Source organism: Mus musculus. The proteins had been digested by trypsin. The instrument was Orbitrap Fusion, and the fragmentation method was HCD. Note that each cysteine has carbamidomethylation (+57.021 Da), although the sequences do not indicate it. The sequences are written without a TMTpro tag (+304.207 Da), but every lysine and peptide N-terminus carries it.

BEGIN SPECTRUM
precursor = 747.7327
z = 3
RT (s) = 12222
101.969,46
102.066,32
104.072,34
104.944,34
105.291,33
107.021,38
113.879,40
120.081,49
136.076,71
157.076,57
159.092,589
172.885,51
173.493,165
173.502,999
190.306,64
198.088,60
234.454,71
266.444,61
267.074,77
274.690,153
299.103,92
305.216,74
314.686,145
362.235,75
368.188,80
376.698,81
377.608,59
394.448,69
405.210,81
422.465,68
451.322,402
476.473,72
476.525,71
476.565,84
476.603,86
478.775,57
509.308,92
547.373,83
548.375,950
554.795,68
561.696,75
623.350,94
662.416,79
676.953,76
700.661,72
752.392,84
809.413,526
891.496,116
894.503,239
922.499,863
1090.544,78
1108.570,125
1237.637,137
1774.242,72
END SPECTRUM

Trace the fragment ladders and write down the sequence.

Since the precursor at m/z 747.7327 has charge 3+, its neutral mass is 2240.176 Da.

y series, read from the C-terminus, beginning at water plus a proton (19.018):
y1 451.322: +432.304 = K(+304.21)
y2 548.375: +97.053 = P
y3 662.416: +114.041 = N
y5 891.496: +229.080 = a gap consistent with D + N
Delta mass, final y ion to intact peptide (MH+): 1349.69 = an unresolved gap

b series from the N-terminal end, starting value H+ (1.007):
b1 362.235: +361.228 = G with the terminal +304.21
b2 509.308: +147.073 = F
b3 623.350: +114.042 = N
b4 752.392: +129.042 = E
b5 809.413: +57.021 = G
b6 922.499: +113.086 = L/I
b7 1108.570: +186.071 = W

b 1108.570 plus y 891.496 differs from the neutral mass plus two protons by 242.12 = a gap consistent with E + L/I

Putting the steps together: GFNEGLW[242.12 Da][229.080 Da]NPK. This is not a full sequence. Read L as L or I.

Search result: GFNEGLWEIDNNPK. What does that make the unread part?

EI accounts for the 242.12 gap (calc. 242.127).
DN accounts for the 229.080 gap (calc. 229.070).
Calculated mass 2240.172 Da; observed 2240.176 Da.

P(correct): 99%
Annotated peaks:
| m/z | ion |
|---|---|
| 120.081 | imm(F) |
| 159.092 | imm(W) |
| 274.690 | y2(2+) |
| 305.216 | tag ion |
| 362.235 | b1 |
| 451.322 | y1 |
| 509.308 | b2 |
| 548.375 | y2 |
| 623.350 | b3 |
| 662.416 | y3 |
| 752.392 | b4 |
| 809.413 | b5 |
| 891.496 | y5 |
| 894.503 | a6 |
| 922.499 | b6 |
| 1108.570 | b7 |
| 1237.637 | b8 |